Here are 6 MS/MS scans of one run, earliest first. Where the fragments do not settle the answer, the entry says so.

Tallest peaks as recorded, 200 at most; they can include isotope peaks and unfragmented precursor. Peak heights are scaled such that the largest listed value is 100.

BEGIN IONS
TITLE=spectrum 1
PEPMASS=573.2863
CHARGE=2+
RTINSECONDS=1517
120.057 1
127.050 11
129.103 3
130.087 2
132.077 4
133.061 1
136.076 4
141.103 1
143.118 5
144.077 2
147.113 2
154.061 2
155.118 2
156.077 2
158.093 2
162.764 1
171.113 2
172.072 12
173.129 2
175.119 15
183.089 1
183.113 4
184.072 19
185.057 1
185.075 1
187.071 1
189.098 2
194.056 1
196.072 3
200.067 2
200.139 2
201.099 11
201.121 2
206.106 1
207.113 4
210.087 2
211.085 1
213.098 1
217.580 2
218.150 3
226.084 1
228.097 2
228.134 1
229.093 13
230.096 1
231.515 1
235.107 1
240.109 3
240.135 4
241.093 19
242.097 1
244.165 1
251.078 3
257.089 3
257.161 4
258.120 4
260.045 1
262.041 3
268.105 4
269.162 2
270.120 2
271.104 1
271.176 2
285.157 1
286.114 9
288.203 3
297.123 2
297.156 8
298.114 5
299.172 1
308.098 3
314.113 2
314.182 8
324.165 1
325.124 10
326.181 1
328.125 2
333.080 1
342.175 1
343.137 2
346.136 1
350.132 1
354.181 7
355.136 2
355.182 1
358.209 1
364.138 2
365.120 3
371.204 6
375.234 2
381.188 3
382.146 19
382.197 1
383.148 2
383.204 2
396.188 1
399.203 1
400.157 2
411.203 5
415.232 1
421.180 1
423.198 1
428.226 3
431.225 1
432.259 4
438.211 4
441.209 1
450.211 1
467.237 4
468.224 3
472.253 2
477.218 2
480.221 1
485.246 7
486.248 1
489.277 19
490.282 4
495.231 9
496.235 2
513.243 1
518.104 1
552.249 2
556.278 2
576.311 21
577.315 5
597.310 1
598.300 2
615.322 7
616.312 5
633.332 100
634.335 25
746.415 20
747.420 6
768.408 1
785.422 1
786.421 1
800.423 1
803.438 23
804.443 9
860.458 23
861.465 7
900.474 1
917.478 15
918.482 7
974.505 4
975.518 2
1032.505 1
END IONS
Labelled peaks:
147.113  y1
244.165  y2
633.332  y5
746.415  y6
860.458  y7
974.505  y8
130.087  y1-NH3
615.322  y5-H2O
616.312  y5-NH3
342.175  int(NNL)
634.335  y5 13C
747.420  y6 13C
861.465  y7 13C
First choice: [Acetyl]-ENNLKTC[Carbamidomethyl]PK - 25%
Neutral mass: 1144.558 Da

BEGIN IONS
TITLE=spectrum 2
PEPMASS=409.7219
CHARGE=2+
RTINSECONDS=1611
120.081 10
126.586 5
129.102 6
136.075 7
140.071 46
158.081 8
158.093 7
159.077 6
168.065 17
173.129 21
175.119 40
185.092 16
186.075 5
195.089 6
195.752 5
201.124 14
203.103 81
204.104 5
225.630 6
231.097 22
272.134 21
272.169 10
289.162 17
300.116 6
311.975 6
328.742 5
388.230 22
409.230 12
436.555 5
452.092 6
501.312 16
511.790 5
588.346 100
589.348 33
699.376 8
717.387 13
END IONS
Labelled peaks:
175.119  y1
289.162  y2
388.230  y3
717.387  y6
203.103  b2
158.093  y1-NH3
272.134  y2-NH3
699.376  y6-H2O
185.092  b2-H2O
204.104  b2 13C
First choice: TTLDVNR - 80%
Neutral mass: 817.429 Da

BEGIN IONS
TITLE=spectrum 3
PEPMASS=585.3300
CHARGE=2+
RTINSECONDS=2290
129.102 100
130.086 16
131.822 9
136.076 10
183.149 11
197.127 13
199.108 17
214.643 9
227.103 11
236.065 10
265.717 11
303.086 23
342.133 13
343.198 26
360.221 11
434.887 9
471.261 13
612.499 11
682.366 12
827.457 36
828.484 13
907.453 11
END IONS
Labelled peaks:
827.457  y8
343.198  b3
129.102  y1-H2O
130.086  y1-NH3
First choice: KVDDPQVLAGK - 55%
Neutral mass: 1168.645 Da

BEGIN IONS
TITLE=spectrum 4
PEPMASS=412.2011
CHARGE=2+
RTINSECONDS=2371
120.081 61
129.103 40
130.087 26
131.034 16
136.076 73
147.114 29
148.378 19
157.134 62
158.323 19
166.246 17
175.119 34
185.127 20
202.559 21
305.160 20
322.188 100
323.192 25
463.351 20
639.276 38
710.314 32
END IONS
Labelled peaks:
175.119  y1
322.188  y2
639.276  y5
710.314  y6
185.127  b2
305.160  y2-NH3
157.134  a2
120.081  immonium F
323.192  y2 13C
First choice: LASDDFR - 75%
Neutral mass: 822.388 Da

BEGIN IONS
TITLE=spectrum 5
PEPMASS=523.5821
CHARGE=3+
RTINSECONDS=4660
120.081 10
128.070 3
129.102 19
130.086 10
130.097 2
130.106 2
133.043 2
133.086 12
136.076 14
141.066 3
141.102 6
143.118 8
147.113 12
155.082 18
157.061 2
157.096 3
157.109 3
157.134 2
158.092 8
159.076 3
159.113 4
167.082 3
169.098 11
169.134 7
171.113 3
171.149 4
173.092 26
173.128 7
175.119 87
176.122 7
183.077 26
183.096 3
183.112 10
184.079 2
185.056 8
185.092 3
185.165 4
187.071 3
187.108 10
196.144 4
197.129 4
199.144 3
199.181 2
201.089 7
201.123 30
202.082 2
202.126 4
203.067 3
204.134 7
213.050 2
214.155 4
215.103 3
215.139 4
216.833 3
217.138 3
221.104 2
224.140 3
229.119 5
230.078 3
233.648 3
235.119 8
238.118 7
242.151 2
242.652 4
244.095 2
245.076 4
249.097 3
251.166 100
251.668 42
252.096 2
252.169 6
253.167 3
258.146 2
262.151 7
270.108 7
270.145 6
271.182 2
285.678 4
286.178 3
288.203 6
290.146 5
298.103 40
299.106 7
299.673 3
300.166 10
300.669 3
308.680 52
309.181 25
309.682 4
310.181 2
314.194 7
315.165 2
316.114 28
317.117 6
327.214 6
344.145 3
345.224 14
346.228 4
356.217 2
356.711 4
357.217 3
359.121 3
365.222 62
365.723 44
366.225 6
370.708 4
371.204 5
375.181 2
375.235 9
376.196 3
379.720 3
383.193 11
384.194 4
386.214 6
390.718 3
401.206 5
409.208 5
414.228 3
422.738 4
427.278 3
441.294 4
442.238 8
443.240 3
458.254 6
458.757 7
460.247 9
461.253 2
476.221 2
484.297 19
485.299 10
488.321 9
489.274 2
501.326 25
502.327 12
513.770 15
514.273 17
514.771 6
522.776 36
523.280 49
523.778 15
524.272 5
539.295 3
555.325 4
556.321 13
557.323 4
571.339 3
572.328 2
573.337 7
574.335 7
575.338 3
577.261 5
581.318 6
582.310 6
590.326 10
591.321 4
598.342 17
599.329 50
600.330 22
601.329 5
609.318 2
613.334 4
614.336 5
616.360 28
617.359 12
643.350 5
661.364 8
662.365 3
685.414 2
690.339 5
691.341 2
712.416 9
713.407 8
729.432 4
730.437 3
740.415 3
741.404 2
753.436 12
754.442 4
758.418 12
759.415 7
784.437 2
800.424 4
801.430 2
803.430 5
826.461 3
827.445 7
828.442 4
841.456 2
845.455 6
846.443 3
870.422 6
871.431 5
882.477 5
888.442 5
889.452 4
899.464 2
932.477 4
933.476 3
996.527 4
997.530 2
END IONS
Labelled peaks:
175.119  y1
288.203  y2
375.235  y3
488.321  y4
753.436  y6
882.477  y7
996.527  y8
215.103  b2
157.109  y1-H2O
158.092  y1-NH3
187.108  a2
176.122  y1 13C
754.442  y6 13C
997.530  y8 13C
First choice: VDNDENEHQLSLR - 90%
Mods: none
Precursor error: +1.2 ppm
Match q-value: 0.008
Neutral mass: 1567.724 Da
Residues whose order the peaks leave open: V1-D2, N3-E5, H8-Q9

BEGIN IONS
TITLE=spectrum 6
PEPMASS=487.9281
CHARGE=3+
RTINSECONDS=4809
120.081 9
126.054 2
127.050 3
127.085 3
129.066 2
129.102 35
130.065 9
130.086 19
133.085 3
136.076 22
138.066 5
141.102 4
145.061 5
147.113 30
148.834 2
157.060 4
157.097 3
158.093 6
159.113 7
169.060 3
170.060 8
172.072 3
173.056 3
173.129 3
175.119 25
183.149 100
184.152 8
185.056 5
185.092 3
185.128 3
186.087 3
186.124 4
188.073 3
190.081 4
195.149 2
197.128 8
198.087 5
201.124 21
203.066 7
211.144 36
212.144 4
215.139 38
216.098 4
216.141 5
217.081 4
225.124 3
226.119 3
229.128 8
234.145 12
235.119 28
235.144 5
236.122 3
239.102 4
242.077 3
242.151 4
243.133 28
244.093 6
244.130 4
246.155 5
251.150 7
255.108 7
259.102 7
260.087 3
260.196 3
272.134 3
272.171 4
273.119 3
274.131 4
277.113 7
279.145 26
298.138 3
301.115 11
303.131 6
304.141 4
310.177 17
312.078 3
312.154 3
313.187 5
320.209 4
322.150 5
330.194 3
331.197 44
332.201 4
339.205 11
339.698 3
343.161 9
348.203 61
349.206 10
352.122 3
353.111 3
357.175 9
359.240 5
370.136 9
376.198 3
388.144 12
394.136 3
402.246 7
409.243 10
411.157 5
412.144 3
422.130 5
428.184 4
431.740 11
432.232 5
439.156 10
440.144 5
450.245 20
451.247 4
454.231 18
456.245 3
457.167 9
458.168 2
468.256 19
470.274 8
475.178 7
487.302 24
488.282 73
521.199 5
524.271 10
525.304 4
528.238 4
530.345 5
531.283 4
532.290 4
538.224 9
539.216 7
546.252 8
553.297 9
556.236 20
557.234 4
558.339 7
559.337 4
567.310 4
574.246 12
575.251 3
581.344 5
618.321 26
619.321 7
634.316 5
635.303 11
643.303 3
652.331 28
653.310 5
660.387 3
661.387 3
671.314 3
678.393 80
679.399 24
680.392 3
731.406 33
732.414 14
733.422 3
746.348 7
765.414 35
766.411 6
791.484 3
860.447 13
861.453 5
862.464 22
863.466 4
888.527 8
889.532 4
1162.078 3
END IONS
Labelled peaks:
147.113  y1
234.145  y2
331.197  y3
581.344  y5
678.393  y6
339.698  y6^2
431.740  y8^2
129.102  y1-H2O
130.086  y1-NH3
157.097  y3-H2O^2
660.387  y6-H2O
313.187  a3
332.201  y3 13C
679.399  y6 13C
First choice: [Gln->pyro-Glu]-QKTTASSPPHLPSK - 35%
Neutral mass: 1460.762 Da

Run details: Digestion: trypsin. MS used: Q Exactive HF.